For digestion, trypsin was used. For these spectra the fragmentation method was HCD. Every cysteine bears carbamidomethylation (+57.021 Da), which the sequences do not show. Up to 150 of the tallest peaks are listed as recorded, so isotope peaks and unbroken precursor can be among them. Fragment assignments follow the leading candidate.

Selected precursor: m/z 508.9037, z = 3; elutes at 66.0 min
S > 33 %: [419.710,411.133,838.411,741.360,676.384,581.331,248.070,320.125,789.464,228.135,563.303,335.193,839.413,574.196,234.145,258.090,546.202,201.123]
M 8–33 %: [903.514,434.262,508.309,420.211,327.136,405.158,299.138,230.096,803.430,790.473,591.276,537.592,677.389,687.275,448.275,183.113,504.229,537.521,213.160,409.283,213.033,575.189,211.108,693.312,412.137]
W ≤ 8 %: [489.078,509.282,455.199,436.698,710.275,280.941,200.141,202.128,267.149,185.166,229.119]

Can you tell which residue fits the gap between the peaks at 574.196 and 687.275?
Between the peaks lies a gap of 113.079, matching leucine or isoleucine (L/I), for which the residue mass is 113.084.

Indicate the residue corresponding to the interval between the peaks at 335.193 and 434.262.
The gap equals 99.069 and corresponds to valine (V), which has a residue mass of 99.068.

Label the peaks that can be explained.
internal VT-H2O	183.11
internal VT	201.12
internal VT iso1	202.13
internal PC-CO	230.10
y2	234.15
b2	248.07
internal PC	258.09
internal YY-CO	299.14
internal YY	327.14
y3	335.19
internal PCF	405.16
b3	411.13
b3 iso1	412.14
y7++	419.71
y7++ iso1	420.21
y4	434.26
internal PCFV	504.23
a4	546.20
b4	574.20
y5	581.33
b5	687.28
y6	741.36
y7	838.41
y7 iso1	839.41

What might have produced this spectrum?
SCYYLPCFVTSK
ID confidence: confident

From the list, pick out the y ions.
y2, y3, y4, y5, y6 and y7.

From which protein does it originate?
Metalloproteinase inhibitor 3 (TIMP3, P35625), residues 149 to 160.